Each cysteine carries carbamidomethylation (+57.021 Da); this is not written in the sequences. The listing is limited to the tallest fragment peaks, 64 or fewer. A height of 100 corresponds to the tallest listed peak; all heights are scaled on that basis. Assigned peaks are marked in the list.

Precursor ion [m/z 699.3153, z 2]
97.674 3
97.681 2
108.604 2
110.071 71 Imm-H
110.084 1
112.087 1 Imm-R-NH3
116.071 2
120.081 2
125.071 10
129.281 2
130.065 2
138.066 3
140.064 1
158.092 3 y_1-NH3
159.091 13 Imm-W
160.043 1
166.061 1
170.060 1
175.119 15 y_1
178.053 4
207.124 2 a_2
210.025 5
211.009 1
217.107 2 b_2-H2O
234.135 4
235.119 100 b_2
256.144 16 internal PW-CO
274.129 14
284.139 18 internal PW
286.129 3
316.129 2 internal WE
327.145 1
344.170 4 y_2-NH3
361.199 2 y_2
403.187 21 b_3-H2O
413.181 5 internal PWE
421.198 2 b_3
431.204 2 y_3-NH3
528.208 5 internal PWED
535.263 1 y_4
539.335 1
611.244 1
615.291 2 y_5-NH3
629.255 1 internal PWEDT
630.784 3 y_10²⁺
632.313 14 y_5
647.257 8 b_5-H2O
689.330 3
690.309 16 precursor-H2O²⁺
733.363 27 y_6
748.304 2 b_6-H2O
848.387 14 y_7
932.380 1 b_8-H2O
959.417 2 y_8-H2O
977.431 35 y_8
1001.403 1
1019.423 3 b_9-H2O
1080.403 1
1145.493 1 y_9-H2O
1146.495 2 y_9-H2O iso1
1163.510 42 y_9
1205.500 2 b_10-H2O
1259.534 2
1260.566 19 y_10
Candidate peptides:
1) HPWEDTPSSWR | 0.99
Modified residues: none | Elemental formula: C63H84N18O19 | Theoretical neutral mass: 1396.6160 Da | Precursor mass error: +0.0 ppm | Matched intensity: 86% | Protein: Enoyl-CoA hydratase/isomerase domain-containing protein (LtaPh_3633800, A0A640KUU3) | Residues: 983-993 | Taxon: Leishmania tarentolae

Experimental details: The study covers Leishmania tarentolae and Trypanosoma cruzi cruzi. The peptides come from proteins digested with trypsin. Precursors were fragmented using HCD; instrument: Q Exactive.